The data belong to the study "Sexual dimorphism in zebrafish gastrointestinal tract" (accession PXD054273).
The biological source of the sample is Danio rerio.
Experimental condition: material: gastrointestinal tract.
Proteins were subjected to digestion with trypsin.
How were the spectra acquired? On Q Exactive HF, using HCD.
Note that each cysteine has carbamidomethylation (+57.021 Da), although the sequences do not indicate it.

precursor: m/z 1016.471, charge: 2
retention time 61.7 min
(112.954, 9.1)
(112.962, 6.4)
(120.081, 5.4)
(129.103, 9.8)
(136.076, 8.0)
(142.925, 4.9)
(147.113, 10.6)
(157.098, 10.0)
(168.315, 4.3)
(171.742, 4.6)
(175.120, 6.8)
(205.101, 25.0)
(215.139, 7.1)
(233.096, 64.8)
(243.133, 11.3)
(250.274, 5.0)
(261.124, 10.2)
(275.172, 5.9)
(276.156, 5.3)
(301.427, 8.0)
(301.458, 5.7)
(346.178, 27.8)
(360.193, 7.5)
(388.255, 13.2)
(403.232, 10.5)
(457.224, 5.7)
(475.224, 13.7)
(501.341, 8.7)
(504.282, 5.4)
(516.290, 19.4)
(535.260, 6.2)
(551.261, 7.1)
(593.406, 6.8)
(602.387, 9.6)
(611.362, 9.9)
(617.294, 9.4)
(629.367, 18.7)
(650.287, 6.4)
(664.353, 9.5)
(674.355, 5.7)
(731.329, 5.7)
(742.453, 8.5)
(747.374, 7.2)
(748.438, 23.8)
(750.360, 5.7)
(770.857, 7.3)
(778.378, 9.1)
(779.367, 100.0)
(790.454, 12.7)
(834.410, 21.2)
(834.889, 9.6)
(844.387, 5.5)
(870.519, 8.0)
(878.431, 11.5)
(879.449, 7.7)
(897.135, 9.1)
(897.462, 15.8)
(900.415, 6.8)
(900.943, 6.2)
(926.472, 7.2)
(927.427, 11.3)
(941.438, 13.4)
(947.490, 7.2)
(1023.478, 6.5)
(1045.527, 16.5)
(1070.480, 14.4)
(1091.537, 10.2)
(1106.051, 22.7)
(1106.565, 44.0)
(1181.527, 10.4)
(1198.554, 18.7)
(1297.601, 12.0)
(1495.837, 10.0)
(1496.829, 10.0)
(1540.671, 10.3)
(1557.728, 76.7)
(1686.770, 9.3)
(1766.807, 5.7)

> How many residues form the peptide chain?
Residue count: 16.

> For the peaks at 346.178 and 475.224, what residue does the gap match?
The distance between the peaks is 129.046, which fits the residue mass of glutamate (E), 129.043.

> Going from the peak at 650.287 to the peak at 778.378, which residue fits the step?
The observed gap, 128.091, agrees with the residue mass of lysine (K), 128.095.

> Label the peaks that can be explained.
147.113 y1+ +K; 276.156 y2+ +E; 535.260 y4+ +QM; 650.287 y5+ +D; 778.378 y6+ +K; 941.438 y7+ +Y; 1070.480 y8+ +E; 1198.554 y9+ +Q; 1297.601 y10+ +V; 1557.728 y12+ +PY; 779.367 y12++; 1686.770 y13+ +E; 233.096 b2+ +TM; 346.178 b3+ +L; 475.224 b4+ +E; 834.410 b7+ +PYV; 129.103 y1-H2O+; 1181.527 y9-NH3+; 770.857 y12-NH3++; 834.889 y13-H2O++; 205.101 a2+; 215.139 int LE-CO; 243.133 int LE; 261.124 int PY; 360.193 int PYV; 617.294 int PYVQE; 136.076 imm Y

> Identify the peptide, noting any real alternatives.
TMLEPYVQEYKDQMEK (99%)

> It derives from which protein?
Apolipoprotein A-Ib (apoa1b, A0A0R4IKF0), residues 199 to 214.